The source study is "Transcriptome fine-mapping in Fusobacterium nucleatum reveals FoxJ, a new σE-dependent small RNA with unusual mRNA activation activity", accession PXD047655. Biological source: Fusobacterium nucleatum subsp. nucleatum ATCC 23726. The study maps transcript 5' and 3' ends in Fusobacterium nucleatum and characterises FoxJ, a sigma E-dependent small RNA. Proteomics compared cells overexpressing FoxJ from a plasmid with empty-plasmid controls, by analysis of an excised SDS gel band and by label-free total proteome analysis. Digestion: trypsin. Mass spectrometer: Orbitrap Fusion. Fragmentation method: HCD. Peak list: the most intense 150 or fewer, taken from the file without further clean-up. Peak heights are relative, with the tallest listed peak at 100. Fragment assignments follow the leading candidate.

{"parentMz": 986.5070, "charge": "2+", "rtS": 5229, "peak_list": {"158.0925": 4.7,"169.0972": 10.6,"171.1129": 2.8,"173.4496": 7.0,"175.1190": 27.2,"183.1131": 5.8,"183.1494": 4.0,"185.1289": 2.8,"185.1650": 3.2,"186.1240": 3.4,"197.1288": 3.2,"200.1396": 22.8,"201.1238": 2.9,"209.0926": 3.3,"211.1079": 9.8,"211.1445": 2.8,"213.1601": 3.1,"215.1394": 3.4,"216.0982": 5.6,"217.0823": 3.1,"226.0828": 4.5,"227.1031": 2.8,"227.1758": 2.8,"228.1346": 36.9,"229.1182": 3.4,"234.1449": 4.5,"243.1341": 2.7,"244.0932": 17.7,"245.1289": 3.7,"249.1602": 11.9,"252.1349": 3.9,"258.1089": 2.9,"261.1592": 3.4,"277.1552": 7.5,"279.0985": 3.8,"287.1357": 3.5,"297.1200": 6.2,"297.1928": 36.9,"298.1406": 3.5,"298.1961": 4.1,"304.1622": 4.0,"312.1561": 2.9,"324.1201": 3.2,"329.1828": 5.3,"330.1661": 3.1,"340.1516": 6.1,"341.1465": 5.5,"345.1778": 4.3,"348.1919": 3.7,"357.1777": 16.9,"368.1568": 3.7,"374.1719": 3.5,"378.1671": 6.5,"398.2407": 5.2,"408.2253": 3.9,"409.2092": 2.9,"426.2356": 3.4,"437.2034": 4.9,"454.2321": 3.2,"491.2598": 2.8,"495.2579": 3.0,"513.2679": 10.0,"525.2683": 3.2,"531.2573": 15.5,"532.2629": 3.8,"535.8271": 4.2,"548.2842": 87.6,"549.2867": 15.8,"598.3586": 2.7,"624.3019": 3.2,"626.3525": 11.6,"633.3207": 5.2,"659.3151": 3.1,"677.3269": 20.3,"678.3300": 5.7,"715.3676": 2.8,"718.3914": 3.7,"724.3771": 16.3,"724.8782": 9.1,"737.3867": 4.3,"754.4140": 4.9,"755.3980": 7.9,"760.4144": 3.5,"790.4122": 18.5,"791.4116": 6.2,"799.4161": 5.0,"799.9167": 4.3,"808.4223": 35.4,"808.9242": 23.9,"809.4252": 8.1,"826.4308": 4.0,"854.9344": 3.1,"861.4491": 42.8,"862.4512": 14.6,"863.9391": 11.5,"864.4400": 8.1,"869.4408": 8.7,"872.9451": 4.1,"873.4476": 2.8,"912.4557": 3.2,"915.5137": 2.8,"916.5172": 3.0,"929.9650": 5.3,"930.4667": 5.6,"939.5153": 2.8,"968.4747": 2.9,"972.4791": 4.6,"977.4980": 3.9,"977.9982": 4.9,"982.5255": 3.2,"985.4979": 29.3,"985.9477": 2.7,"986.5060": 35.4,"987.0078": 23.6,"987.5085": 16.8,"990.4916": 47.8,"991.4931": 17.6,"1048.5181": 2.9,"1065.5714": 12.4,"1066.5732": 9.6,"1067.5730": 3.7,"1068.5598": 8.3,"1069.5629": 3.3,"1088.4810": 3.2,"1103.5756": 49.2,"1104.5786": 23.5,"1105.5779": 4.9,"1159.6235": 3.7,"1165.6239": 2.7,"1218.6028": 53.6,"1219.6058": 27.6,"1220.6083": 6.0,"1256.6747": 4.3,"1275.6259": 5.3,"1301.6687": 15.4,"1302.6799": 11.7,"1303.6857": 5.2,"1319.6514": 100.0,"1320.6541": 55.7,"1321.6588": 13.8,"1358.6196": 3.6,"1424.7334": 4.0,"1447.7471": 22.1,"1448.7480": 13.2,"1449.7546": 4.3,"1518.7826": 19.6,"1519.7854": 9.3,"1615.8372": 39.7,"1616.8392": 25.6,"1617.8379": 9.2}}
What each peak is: {"1319.6514": "y11", "548.2842": "y4", "1320.6541": "y11 isotope", "1218.6028": "y10", "1103.5756": "y9", "990.4916": "y8", "861.4491": "y7", "1615.8372": "y14", "297.1928": "internal-PAK", "228.1346": "b2", "808.4223": "y14^2", "986.5060": "prec^2", "1219.6058": "y10 isotope", "175.1190": "y1", "1616.8392": "y14 isotope", "808.9242": "y14^2 isotope", "987.0078": "prec^2 isotope", "1104.5786": "y9 isotope", "200.1396": "a2", "1447.7471": "y12", "677.3269": "y5", "1518.7826": "y13", "790.4122": "y6", "244.0932": "internal-NE", "991.4931": "y8 isotope", "357.1777": "b3", "987.5085": "prec^2 2nd isotope", "724.3771": "y12^2", "549.2867": "y4 isotope", "531.2573": "y4-NH3", "862.4512": "y7 isotope", "1321.6588": "y11 2nd isotope", "1448.7480": "y12 isotope", "626.3525": "internal-PAKTDI", "863.9391": "y15-H2O^2", "169.0972": "internal-PA", "513.2679": "internal-PAKTD", "211.1079": "b2-NH3", "1519.7854": "y13 isotope", "1617.8379": "y14 2nd isotope", "724.8782": "y12^2 isotope", "869.4408": "b8", "809.4252": "y14^2 2nd isotope", "864.4400": "y15-H2O^2 isotope", "791.4116": "y6 isotope", "340.1516": "b3-NH3", "1220.6083": "y10 2nd isotope", "678.3300": "y5 isotope", "930.4667": "y16^2 isotope", "216.0982": "internal-NE-CO", "341.1465": "internal-NEP", "929.9650": "y16^2", "329.1828": "a3", "398.2407": "internal-PAKT", "799.4161": "y14-H2O^2", "437.2034": "b4-NH3", "754.4140": "b7", "1105.5779": "y9 2nd isotope", "977.9982": "prec-H2O^2 isotope", "158.0925": "y1-NH3", "972.4791": "y8-H2O", "226.0828": "internal-NE-H2O", "1449.7546": "y12 2nd isotope", "799.9167": "y14-H2O^2 isotope", "345.1778": "internal-KTD", "737.3867": "b7-NH3", "872.9451": "y15^2", "298.1961": "internal-PAK isotope", "304.1622": "y2", "1424.7334": "b13", "977.4980": "prec-H2O^2", "532.2629": "y4-NH3 isotope", "245.1289": "internal-PF", "374.1719": "internal-EPF", "287.1357": "y2-NH3", "298.1406": "internal-EPA", "229.1182": "internal-DI", "426.2356": "a4", "215.1394": "internal-IE-CO", "209.0926": "internal-EP-H2O", "454.2321": "b4", "982.5255": "b9", "525.2683": "b5", "217.0823": "internal-TD", "659.3151": "y5-H2O", "330.1661": "internal-TDI", "201.1238": "internal-DI-CO", "312.1561": "internal-TDI-H2O", "715.3676": "y12-H2O^2", "873.4476": "y15^2 isotope", "227.1031": "internal-EP", "185.1289": "internal-AL", "243.1341": "internal-IE"}
Call: INEPAKTDIEALEPFER
Estimated probability: 99%
Next best: n/a
Mods: none
Elemental formula: C87H138N22O30
Share of listed intensity explained: 82%
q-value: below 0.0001
Protein: 7TM-HD extracellular (HMPREF0397_0582, D5RBJ7)
Taxon: Fusobacterium nucleatum
Precursor neutral mass: 1970.999 Da